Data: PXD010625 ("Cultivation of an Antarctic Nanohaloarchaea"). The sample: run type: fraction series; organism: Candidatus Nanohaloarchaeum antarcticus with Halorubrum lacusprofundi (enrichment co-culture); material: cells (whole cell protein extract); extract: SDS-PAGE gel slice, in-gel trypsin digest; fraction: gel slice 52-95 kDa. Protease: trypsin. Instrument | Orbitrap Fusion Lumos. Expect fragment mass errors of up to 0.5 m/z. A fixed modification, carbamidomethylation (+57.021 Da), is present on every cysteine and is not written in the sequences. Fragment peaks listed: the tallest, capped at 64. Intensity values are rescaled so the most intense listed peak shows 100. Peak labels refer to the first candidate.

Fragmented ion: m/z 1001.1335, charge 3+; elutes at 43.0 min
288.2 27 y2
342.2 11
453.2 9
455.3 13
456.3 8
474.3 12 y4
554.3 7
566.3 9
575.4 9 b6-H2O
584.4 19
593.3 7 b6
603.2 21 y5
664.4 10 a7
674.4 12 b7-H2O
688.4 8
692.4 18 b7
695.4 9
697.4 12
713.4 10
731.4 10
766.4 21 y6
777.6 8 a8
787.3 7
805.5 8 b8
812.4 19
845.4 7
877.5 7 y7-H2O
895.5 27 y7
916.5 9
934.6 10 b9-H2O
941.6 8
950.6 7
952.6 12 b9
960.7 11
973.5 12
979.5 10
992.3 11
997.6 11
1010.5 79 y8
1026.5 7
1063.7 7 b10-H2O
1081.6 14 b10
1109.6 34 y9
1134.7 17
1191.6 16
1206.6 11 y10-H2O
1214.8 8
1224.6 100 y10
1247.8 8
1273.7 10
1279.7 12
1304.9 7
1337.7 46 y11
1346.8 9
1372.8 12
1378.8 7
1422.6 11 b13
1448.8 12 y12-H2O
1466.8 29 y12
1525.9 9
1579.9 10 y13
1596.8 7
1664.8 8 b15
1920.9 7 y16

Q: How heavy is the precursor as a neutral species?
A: The value is 3000.379 Da, the product of (m/z − 1.00728) and 3.

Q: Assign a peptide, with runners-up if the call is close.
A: GVYSEGVLFEPDELEIDVDEYEADIR 99%

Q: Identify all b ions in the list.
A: b6, b7, b8, b9, b10, b13 and b15.

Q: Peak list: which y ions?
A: y2, y4, y5, y6, y7, y8, y9, y10, y11, y12, y13 and y16.